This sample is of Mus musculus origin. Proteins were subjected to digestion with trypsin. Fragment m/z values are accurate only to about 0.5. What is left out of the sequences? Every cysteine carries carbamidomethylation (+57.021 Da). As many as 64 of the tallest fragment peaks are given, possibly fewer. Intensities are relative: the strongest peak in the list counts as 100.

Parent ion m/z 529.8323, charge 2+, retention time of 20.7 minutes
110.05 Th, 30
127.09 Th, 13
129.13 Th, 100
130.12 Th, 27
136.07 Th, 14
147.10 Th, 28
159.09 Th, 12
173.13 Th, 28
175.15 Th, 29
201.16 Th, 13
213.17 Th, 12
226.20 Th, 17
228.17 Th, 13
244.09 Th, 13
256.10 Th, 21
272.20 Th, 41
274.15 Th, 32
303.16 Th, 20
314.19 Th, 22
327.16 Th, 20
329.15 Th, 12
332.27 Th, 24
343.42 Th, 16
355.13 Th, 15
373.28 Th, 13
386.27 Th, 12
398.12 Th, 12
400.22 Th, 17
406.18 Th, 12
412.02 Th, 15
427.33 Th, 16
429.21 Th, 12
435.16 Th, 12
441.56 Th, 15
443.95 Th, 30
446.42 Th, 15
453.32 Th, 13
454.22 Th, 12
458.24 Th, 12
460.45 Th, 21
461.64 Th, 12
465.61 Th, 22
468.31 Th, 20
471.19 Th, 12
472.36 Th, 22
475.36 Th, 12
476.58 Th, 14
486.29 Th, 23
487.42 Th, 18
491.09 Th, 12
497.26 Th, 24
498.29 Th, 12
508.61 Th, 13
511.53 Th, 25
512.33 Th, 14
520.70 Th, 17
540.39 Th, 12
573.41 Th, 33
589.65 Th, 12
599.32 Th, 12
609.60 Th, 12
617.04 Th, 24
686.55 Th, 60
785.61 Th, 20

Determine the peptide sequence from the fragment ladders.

Neutral mass 1057.650 Da (precursor m/z 529.8323, 2+).

Here is the y series, read from the C-terminus and starting from water plus a proton (19.018):
y1 147.10: +128.08 = K/Q
y3 332.27: +185.17 = a gap, perhaps A + N, or G + K/Q
y4 460.45: +128.18 = K/Q
y5 573.41: +112.96 = L/I
y6 686.55: +113.14 = L/I
y7 785.61: +99.06 = V
From: last y ion; to: whole peptide (MH+); difference: 273.05 = a gap, perhaps C(+57.02) + L/I, or S + W

b series, read from the N-terminus, starting from a proton (1.007):
b2 173.13: +172.12 = a gap, perhaps A + T, or D + G
b3 274.15: +101.02 = T
b4 373.28: +99.13 = V
b5 486.29: +113.01 = L/I
b6 599.32: +113.03 = L/I

So far the sequence reads (172.12 Da)TVLL(K/Q)(185.17 Da)(K/Q), with masses in place of the unread parts. L stands for leucine or isoleucine, which have the same mass.

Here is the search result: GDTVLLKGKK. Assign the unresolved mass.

GD accounts for the 172.12 gap (calc. 172.048).
GK accounts for the 185.17 gap (calc. 185.116).
Whole peptide: calculated 1057.650 Da, measured 1057.650.

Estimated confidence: 0.99
Ions assigned:
| m/z | ion |
|---|---|
| 129.13 | y1-H2O |
| 147.10 | y1 |
| 173.13 | b2 |
| 256.10 | b3-H2O |
| 274.15 | b3 |
| 332.27 | y3 |
| 355.13 | b4-H2O |
| 373.28 | b4 |
| 443.95 | y8(2+) |
| 460.45 | y4 |
| 468.31 | b5-H2O |
| 486.29 | b5 |
| 573.41 | y5 |
| 599.32 | b6 |
| 686.55 | y6 |
| 785.61 | y7 |